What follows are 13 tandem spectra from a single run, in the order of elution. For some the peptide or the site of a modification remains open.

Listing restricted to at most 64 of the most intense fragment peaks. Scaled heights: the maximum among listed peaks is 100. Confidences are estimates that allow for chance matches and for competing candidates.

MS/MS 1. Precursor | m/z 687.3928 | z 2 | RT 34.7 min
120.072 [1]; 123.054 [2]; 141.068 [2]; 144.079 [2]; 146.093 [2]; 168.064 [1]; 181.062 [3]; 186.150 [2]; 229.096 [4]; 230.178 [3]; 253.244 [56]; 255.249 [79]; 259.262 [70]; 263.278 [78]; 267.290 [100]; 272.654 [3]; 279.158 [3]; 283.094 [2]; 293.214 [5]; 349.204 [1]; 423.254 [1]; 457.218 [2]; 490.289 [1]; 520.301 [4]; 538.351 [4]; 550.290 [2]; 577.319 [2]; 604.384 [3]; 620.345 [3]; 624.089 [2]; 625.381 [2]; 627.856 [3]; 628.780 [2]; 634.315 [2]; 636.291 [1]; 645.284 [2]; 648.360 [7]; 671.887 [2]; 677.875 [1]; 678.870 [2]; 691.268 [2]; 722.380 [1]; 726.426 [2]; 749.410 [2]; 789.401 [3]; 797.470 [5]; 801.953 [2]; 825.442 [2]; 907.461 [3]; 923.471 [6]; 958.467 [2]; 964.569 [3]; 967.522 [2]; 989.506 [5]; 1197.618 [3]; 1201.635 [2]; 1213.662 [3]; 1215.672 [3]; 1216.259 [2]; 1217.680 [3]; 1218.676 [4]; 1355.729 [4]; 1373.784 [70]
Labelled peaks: y2 = 538.351; y3 = 625.381; y4 = 726.426; y5 = 797.470; b2 = 520.301; b3 = 577.319; b4 = 648.360; b5 = 749.410; b7 = 923.471; precursor = 1373.784
Candidates:
- [+304.2071]-SQGATSSK[+304.2071] | probable, 90%
Bonds covered: 6 of 7

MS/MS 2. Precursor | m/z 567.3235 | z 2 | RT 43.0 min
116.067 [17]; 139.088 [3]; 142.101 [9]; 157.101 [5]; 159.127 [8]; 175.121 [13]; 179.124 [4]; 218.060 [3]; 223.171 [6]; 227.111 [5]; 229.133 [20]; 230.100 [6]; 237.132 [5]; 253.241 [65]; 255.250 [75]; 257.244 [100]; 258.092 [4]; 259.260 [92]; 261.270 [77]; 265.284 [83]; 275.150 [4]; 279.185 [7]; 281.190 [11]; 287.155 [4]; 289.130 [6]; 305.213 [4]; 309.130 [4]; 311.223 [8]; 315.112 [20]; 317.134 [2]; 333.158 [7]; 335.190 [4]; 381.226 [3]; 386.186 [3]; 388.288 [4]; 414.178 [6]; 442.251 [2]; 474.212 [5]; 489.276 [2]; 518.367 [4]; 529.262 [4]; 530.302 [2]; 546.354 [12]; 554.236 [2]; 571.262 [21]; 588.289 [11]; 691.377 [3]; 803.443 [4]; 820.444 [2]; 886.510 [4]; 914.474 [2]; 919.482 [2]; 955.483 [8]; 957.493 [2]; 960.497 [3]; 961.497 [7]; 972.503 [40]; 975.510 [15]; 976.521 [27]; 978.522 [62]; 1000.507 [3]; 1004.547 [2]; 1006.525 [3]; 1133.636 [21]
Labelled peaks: y1 = 175.121; y5 = 588.289; b2 = 546.354; b4 = 803.443; y4-NH3 = 474.212; y5-NH3 = 571.262; a2 = 518.367; precursor = 1133.636; whole tag = 305.213
Candidates:
- [+42.0106]-AK[+304.2071]PC[+57.0215]GVR | probable, 90%
Bonds covered: 3 of 6

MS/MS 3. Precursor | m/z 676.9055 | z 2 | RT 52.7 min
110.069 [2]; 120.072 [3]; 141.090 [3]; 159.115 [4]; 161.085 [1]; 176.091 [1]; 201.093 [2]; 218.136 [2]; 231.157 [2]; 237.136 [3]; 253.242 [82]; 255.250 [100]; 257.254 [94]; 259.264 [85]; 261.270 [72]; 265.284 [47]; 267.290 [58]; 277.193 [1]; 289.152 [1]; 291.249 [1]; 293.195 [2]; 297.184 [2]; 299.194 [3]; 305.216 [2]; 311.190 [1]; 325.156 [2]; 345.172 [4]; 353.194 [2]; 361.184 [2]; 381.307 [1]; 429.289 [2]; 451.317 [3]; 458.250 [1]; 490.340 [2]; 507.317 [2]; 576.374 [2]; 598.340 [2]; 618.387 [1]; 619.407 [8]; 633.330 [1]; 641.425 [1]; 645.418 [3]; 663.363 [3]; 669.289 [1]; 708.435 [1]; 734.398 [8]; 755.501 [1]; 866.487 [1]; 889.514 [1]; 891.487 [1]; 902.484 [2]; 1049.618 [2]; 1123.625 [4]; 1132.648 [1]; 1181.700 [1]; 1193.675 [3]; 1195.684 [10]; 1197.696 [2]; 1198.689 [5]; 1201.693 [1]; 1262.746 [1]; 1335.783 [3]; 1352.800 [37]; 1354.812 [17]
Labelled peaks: y1 = 451.317; y3 = 619.407; b4 = 663.363; b5 = 734.398; b7 = 902.484; precursor = 1352.800
Candidates:
- [+304.2071]-AEASAPAK[+304.2071] | probable, 85%
- something else | unlikely, 15%
Bonds covered: 3 of 7

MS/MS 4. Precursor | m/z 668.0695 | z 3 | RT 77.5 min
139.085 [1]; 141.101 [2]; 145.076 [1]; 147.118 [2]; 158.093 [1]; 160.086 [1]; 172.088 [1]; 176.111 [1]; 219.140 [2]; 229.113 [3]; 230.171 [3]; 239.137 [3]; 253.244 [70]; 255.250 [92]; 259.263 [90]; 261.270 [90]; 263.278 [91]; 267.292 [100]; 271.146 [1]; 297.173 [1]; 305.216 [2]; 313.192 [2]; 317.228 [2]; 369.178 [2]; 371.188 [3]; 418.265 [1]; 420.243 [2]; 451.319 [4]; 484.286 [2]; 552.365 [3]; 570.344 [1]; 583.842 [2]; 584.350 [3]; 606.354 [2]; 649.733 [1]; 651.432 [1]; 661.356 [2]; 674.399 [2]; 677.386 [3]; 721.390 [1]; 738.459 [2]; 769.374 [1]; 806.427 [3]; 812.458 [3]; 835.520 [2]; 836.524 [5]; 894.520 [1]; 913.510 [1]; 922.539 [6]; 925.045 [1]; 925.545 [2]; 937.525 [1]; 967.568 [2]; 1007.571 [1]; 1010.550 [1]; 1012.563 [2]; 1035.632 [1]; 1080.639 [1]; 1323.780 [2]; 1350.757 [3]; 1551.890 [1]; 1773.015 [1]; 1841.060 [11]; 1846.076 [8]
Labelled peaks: y1 = 451.319; y2 = 552.365; y3 = 651.432; y4 = 738.459; y5 = 835.520; y5²⁺ = 418.265; y6 = 922.539; y7 = 1035.632; b1 = 420.243; b3 = 967.568; b3²⁺ = 484.286; b4 = 1080.639; b5²⁺ = 584.350; b9 = 1551.890; whole tag = 305.216
Candidates:
- [+304.2071]-DK[+304.2071]DISPSVTK[+304.2071] | probable, 90%
Bonds covered: 8 of 9

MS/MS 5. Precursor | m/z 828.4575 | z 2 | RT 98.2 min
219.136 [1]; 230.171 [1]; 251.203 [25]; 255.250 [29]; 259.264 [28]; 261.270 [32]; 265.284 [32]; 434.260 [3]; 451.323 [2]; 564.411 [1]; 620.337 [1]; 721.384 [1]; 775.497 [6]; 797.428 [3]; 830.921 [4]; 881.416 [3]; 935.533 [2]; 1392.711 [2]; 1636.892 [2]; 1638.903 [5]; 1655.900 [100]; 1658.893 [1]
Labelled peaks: y1 = 451.323; y2 = 564.411; y4 = 775.497; y5 = 935.533; b1 = 434.260; b2 = 620.337; b3 = 721.384; b4 = 881.416; precursor = 1655.900
Candidates:
- [+304.2071]-EWTC[+57.0215]PNLK[+304.2071] | probable, 90%
Bonds covered: 6 of 7

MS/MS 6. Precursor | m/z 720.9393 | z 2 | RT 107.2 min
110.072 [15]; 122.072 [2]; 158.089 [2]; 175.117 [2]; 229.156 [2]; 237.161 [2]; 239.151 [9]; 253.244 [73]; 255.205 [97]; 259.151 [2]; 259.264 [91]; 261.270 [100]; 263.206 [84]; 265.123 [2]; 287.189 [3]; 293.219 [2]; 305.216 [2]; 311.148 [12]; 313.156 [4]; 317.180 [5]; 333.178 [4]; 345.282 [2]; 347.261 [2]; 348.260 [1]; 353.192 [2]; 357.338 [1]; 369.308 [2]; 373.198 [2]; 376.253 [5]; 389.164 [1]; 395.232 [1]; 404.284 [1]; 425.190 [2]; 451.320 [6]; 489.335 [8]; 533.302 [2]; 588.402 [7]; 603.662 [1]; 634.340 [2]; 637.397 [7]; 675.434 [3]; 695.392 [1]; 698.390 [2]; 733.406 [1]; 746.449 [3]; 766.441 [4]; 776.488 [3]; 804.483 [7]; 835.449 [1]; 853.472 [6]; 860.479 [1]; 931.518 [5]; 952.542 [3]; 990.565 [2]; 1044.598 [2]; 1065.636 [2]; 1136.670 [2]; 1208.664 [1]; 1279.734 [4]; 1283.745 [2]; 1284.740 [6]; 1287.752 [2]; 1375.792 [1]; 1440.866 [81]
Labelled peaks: y1 = 451.320; y2 = 637.397; y3 = 766.441; y4 = 853.472; y5 = 952.542; y6 = 1065.636; b1 = 376.253; b2 = 489.335; b3 = 588.402; b4 = 675.434; b5 = 804.483; b6 = 990.565; y4-H2O = 835.449; a1 = 348.260; a5 = 776.488; precursor = 1440.866; whole tag = 305.216
Candidates:
- [+304.2071]-ALVSEWK[+304.2071] | probable, 90%
Bonds covered: 6 of 6

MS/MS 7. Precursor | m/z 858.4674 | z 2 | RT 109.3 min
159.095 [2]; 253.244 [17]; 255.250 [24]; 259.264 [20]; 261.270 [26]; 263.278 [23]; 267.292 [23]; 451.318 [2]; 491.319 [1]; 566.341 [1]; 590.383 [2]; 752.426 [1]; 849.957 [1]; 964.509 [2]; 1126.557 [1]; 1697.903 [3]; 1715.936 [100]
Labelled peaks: y1 = 451.318; y2 = 566.341; y3 = 752.426; y6 = 1126.557; b2 = 491.319; b3 = 590.383; b6 = 964.509; precursor-NH3²⁺ = 849.957; precursor = 1715.936
Candidates:
- [+304.2071]-SVVNMEWDK[+304.2071] | probable, 90%
Bonds covered: 5 of 8

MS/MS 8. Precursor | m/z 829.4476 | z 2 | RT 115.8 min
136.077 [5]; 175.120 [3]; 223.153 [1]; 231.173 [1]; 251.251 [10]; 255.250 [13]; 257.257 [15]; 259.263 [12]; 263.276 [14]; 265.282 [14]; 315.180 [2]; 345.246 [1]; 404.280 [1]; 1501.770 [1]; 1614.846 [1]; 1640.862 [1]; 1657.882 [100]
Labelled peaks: y1 = 175.120; b1 = 404.280; precursor = 1657.882; immonium Y = 136.077
Candidates:
- [+304.2071]-VSTLGLYMEANR | possible, 60%
- something else | possible, 40%

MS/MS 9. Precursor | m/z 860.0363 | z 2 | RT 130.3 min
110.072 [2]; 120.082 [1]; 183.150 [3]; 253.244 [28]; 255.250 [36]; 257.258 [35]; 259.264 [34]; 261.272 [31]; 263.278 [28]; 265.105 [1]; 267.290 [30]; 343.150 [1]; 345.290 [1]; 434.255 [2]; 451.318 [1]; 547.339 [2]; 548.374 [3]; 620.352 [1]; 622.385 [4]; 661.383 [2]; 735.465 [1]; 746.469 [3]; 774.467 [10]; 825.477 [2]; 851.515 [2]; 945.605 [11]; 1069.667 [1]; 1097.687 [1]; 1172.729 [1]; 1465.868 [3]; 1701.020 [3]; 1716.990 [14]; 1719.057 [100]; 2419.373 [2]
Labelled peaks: y1 = 451.318; y3 = 622.385; y4 = 735.465; y6 = 945.605; y9 = 1172.729; b1 = 434.255; b2 = 547.339; b4 = 661.383; b5 = 774.467; b8 = 1097.687; a5 = 746.469; precursor-NH3²⁺ = 851.515; precursor = 1719.057
Candidates:
- [+304.2071]-ELGGIPIIGNK[+304.2071] | probable, 90%
Bonds covered: 7 of 10

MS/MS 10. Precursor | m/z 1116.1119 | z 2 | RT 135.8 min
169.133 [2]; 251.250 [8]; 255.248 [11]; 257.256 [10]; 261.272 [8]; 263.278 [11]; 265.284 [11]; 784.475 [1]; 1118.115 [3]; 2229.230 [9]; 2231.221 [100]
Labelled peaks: y4 = 784.475; precursor = 2231.221
Candidates:
- [+304.2071]-C[+57.0215]GSEDTAPVIIFVSK[+304.2071] | possible, 60%
- something else | possible, 40%

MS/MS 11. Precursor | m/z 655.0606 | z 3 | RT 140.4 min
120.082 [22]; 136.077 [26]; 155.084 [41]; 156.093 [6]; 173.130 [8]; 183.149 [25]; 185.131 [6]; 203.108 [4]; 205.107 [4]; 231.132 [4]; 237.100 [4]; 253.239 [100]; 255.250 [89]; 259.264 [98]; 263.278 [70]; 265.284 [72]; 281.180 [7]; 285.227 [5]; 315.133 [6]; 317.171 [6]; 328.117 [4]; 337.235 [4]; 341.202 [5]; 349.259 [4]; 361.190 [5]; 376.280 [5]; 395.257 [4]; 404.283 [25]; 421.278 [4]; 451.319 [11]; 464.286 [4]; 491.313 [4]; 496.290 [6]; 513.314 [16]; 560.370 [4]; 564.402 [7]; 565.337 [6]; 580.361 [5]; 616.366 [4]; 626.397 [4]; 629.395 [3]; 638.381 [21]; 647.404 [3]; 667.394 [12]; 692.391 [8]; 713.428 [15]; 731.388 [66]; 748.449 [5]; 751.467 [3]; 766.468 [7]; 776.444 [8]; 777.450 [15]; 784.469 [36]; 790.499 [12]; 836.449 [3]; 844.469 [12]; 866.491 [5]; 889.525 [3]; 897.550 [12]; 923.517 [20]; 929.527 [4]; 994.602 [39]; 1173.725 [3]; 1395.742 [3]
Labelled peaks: y1 = 451.319; y2 = 564.402; y4 = 790.499; b3 = 560.370; b4 = 647.404; b5 = 776.444; b6 = 889.525; b4-H2O = 629.395; a5 = 748.449
Candidates:
- [+304.2071]-AIASELGNLPELK[+304.2071] | probable, 85%
- something else | unlikely, 15%
Bonds covered: 7 of 12

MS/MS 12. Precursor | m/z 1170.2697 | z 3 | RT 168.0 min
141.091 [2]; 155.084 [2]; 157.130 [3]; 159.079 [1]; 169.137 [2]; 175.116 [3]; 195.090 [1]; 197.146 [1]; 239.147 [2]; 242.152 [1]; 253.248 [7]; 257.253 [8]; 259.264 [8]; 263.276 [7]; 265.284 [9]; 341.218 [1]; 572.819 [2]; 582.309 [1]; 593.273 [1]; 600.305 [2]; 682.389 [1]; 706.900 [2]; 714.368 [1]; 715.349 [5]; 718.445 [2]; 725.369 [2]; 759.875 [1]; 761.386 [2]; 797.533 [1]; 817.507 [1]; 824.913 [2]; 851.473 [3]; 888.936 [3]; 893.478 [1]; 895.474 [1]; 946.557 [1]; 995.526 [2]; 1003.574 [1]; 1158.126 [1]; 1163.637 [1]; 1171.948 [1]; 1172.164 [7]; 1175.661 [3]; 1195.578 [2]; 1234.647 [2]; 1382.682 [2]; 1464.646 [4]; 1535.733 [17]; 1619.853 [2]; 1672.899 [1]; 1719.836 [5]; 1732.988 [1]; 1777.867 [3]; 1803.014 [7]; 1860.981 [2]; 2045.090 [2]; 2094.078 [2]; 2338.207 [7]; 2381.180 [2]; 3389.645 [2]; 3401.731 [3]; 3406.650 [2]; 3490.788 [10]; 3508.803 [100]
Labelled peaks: y1 = 175.116; y7 = 851.473; y10 = 1175.661; y12²⁺ = 725.369; y14 = 1619.853; y16²⁺ = 895.474; y17 = 1860.981; y19 = 2045.090; b4 = 718.445; b5 = 817.507; b6 = 946.557; b7 = 1003.574; b9 = 1234.647; b12 = 1535.733; b14 = 1719.836; precursor = 3508.803
Candidates:
- [+304.2071]-LVNSVEGC[+57.0215]ADDALAGLVAC[+57.0215]NPNLQLLQGHR | probable, 90%
Bonds covered: 14 of 29

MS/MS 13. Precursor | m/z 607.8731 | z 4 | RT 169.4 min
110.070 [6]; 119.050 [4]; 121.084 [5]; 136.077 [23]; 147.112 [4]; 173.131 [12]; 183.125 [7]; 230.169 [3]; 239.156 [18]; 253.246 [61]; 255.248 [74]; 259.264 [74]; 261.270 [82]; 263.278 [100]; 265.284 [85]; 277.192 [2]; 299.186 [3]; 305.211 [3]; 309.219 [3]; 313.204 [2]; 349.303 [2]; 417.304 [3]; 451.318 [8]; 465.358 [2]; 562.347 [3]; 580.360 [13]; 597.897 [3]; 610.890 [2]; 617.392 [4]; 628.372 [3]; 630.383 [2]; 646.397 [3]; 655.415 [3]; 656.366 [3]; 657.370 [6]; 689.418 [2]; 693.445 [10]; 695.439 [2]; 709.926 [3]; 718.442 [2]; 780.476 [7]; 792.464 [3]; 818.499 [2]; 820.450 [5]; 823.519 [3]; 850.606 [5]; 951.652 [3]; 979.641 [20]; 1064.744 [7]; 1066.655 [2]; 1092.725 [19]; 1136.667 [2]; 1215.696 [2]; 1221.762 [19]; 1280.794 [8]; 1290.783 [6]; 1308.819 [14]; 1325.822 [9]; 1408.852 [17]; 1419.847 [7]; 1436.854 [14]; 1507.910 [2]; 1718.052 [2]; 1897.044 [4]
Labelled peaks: y1 = 451.318; y2 = 580.360; y3 = 693.445; y4 = 780.476; b2 = 850.606; b3 = 979.641; b4 = 1092.725; b5 = 1221.762; b7 = 1436.854; y2-H2O = 562.347; b6-H2O = 1290.783; b7-H2O²⁺ = 709.926; a3 = 951.652; whole tag = 305.211
Candidates:
- [+304.2071]-LK[+304.2071]ELESQVLSLEK[+304.2071] | confident, 99%
Bonds covered: 9 of 12

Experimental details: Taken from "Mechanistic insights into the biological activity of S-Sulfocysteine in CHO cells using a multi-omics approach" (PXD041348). Species sampled: Cricetulus griseus. Experimental condition: run type: fraction series; strain: CHO-K1 GS; material: cells; extract: tryptic peptides, high pH reversed-phase fraction; fraction: fraction 3. Enzymatic digestion was performed using trypsin. Acquisition instrument: timsTOF Pro.